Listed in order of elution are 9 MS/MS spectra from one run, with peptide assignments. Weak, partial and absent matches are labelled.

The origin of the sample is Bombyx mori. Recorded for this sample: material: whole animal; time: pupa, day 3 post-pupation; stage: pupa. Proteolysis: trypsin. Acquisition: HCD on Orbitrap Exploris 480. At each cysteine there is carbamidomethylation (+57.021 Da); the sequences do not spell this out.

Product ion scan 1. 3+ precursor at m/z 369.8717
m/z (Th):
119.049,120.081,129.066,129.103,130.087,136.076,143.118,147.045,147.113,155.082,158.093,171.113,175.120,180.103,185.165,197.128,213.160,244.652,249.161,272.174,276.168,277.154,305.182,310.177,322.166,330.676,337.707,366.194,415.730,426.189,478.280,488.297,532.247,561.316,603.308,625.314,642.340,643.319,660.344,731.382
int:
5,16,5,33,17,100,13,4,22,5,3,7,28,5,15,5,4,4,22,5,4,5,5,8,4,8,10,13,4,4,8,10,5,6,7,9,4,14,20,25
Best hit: YLVAGDANRK at M+1 (0.99)
PTMs: none | Monoisotopic mass: 1105.5880 Da | Observed mass: 1106.593 Da (M+1 peak)
Peak assignments: 136.076 -> imm Y, 129.103 -> y(1)-H2O, 731.382 -> y(7), 249.161 -> a(2), 147.113 -> y(1), 660.344 -> y(6), 130.087 -> y(1)-NH3, 185.165 -> LV-CO internal, 643.319 -> y(6)-NH3, 143.118 -> VA-CO internal, 366.194 -> y(7) 2+, 488.297 -> y(4), 330.676 -> y(6) 2+, 171.113 -> VA internal, 277.154 -> b(2), 129.066 -> AG internal, 322.166 -> y(6)-NH3 2+, 213.160 -> LV internal, 415.730 -> y(8) 2+, 244.652 -> y(4) 2+, 642.340 -> y(6)-H2O

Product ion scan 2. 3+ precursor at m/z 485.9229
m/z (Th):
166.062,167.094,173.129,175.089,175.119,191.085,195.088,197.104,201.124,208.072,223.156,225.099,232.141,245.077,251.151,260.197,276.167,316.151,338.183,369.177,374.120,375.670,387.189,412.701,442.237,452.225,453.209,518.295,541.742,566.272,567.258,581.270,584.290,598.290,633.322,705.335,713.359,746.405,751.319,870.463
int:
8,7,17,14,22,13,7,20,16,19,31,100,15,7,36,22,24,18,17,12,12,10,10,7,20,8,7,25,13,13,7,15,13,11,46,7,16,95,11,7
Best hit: HLSNEKDEEILK at M+1 (0.99)
PTMs: none | Monoisotopic mass: 1453.7413 Da | Observed mass: 1454.747 Da (M+1 peak)
Peak assignments: 251.151 -> b(2), 223.156 -> a(2), 260.197 -> y(2), 338.183 -> b(3), 581.270 -> b(5), 541.742 -> b(9) 2+, 374.120 -> DEE internal, 598.290 -> b(10) 2+, 452.225 -> b(4), 412.701 -> b(7) 2+

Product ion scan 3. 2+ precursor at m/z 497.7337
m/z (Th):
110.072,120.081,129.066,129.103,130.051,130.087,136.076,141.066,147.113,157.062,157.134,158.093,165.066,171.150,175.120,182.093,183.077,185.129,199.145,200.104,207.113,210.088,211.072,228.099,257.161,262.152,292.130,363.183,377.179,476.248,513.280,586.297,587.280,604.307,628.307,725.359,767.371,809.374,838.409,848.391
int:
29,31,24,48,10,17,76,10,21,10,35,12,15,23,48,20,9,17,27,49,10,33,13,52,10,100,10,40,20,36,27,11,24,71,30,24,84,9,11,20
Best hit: [+42.0106]-NAYQVDSR (0.85); alternatively something else (0.15)
PTMs: acetylation on the N-terminus | Monoisotopic mass: 993.4516 Da | Precursor error: +1.3 ppm | Observed mass: 993.453 Da
Peak assignments: 262.152 -> y(2), 767.371 -> y(6), 136.076 -> imm Y, 604.307 -> y(5), 228.099 -> b(2), 200.104 -> a(2), 175.120 -> y(1), 476.248 -> y(4), 210.088 -> b(2)-H2O, 129.066 -> a(1), 587.280 -> y(5)-NH3, 377.179 -> y(3), 211.072 -> b(2)-NH3, 158.093 -> y(1)-NH3, 838.409 -> y(7), 586.297 -> y(5)-H2O, 157.062 -> b(1), 292.130 -> YQ internal

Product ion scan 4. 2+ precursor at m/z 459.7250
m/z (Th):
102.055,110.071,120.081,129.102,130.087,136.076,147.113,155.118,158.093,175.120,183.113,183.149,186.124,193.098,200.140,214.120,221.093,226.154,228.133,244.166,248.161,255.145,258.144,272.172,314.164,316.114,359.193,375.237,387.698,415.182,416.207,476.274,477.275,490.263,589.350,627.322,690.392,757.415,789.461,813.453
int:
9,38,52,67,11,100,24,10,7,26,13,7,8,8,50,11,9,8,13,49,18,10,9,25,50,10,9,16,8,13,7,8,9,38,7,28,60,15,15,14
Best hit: SGFHDSIR (0.99)
PTMs: none | Monoisotopic mass: 917.4355 Da | Precursor error: -0.1 ppm | Observed mass: 917.435 Da
Peak assignments: 120.081 -> imm F, 314.164 -> y(5) 2+, 490.263 -> y(4), 110.071 -> imm H, 627.322 -> y(5), 175.120 -> y(1), 375.237 -> y(3), 387.698 -> y(6) 2+, 416.207 -> y(7) 2+, 158.093 -> y(1)-NH3

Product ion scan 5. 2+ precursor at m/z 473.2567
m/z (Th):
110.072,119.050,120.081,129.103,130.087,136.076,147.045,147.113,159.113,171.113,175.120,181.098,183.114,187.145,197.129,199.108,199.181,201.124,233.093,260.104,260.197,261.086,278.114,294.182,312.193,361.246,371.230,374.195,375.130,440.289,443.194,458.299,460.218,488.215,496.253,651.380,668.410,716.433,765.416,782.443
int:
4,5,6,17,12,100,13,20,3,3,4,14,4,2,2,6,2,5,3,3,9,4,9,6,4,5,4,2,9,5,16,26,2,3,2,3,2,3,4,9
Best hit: YNN[-17.0265]IPTIK (0.75); alternatively something else (0.25)
Observed mass: 944.499 Da
Peak assignments: 136.076 -> imm Y, 458.299 -> y(4), 147.113 -> y(1), 129.103 -> y(1)-H2O, 181.098 -> PT-H2O internal, 130.087 -> y(1)-NH3, 782.443 -> y(7), 278.114 -> b(2), 260.197 -> y(2), 375.130 -> b(3), 199.108 -> PT internal, 294.182 -> IPT-H2O internal, 440.289 -> y(4)-H2O, 361.246 -> y(3), 765.416 -> y(7)-NH3, 261.086 -> b(2)-NH3, 312.193 -> IPT internal, 488.215 -> b(4), 260.104 -> b(2)-H2O, 171.113 -> PT-CO internal, 460.218 -> a(4)

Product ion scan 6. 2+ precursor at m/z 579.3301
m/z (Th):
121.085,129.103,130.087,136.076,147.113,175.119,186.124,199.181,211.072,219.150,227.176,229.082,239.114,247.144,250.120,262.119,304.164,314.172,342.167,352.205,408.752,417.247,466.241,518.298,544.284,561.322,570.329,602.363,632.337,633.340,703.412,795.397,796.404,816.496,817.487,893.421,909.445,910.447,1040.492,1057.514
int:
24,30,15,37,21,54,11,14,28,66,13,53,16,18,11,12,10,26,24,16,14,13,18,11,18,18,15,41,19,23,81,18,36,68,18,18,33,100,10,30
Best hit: [+42.0106]-EGILTGKIER (0.80); alternatively something else (0.20)
Observed mass: 1156.646 Da
Peak assignments: 703.412 -> y(6), 816.496 -> y(7), 175.119 -> y(1), 229.082 -> b(2), 602.363 -> y(5), 211.072 -> b(2)-H2O, 314.172 -> a(3), 342.167 -> b(3), 570.329 -> parent-H2O 2+, 199.181 -> IL-CO internal, 408.752 -> y(7) 2+, 417.247 -> y(3), 227.176 -> IL internal, 186.124 -> GK internal, 304.164 -> y(2)

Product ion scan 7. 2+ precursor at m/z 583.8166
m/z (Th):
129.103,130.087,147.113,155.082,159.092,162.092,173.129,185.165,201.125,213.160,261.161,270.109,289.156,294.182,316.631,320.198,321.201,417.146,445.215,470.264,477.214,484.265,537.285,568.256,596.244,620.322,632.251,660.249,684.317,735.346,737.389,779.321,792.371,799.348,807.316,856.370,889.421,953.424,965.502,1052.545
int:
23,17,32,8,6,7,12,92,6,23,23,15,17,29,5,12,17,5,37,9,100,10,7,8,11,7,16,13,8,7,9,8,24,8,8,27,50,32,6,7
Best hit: ISDINTSLFR at M+1 (0.60); alternatively something else (0.40)
Observed mass: 1165.619 Da (M+1 peak)
Peak assignments: 173.129 -> a(2), 737.389 -> y(6), 1052.545 -> y(9), 201.125 -> b(2), 965.502 -> y(8)

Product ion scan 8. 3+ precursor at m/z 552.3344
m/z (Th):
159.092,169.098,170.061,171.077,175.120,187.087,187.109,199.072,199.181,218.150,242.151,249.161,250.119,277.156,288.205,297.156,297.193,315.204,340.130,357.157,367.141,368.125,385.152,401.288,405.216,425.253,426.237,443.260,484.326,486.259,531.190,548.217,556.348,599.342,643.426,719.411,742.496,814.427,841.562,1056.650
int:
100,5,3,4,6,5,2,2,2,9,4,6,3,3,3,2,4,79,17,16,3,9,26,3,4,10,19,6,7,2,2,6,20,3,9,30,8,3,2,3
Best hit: [+42.0106]-KSEVITNVVNKLIR (0.30); alternatively something else (0.70)
Observed mass: 1653.981 Da
Peak assignments: 643.426 -> y(5), 742.496 -> y(6), 175.120 -> y(1), 599.342 -> b(5), 1056.650 -> y(9), 288.205 -> y(2), 401.288 -> y(3), 814.427 -> b(7), 486.259 -> b(4), 841.562 -> y(7)

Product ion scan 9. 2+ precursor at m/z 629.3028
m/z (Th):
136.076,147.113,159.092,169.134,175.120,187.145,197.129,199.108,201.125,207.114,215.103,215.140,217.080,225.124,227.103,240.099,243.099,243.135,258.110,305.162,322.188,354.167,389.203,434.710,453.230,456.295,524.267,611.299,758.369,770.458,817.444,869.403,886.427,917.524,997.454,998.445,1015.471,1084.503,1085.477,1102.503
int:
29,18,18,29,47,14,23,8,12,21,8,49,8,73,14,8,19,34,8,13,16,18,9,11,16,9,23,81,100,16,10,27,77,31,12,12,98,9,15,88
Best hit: [+42.0106]-ISEQFSAMFR (0.80); alternatively something else (0.20)
Observed mass: 1256.591 Da
Peak assignments: 758.369 -> y(6), 1015.471 -> y(8), 1102.503 -> y(9), 611.299 -> y(5), 886.427 -> y(7), 225.124 -> b(2)-H2O, 215.140 -> a(2), 175.120 -> y(1), 243.135 -> b(2), 869.403 -> y(7)-NH3, 524.267 -> y(4), 354.167 -> b(3)-H2O, 322.188 -> y(2), 453.230 -> y(3), 1085.477 -> y(9)-NH3, 305.162 -> y(2)-NH3, 997.454 -> y(8)-H2O, 998.445 -> y(8)-NH3, 434.710 -> y(7)-H2O 2+, 258.110 -> EQ internal, 240.099 -> EQ-H2O internal